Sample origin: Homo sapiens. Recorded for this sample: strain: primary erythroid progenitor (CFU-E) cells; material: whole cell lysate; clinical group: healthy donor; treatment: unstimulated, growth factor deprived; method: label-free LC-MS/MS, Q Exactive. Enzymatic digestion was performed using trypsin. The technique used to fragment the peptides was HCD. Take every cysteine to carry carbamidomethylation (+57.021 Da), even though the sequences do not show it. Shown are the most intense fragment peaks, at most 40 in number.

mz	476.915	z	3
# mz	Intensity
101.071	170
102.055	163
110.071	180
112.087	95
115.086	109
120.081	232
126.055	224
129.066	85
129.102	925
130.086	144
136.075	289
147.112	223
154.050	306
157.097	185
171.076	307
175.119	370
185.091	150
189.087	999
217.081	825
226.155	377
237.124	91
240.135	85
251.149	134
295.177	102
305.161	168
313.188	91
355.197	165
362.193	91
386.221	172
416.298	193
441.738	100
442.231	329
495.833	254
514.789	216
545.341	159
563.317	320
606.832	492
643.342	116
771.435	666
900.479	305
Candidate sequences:
1. SESPKEPEQ(+0.98)LRK (99%)
Modified residues: deamidation on Q9
Bond coverage: 8 of 11
Measured neutral mass: 1427.723 Da
What each peak is:
147.11 → y1
416.30 → y3
545.34 → y4
771.44 → y6
386.22 → y6 2+
900.48 → y7
514.79 → y8 2+
563.32 → y9 2+
606.83 → y10 2+
217.08 → b2
129.10 → y1-H2O
130.09 → y1-NH3
441.74 → y7-H2O 2+
442.23 → y7-NH3 2+
189.09 → a2
157.10 → SP-CO internal
185.09 → SP internal
226.16 → PK internal
295.18 → SPK-H2O internal
313.19 → SPK internal
355.20 → PKE internal
102.06 → imm(E)
112.09 → imm(R-NH3)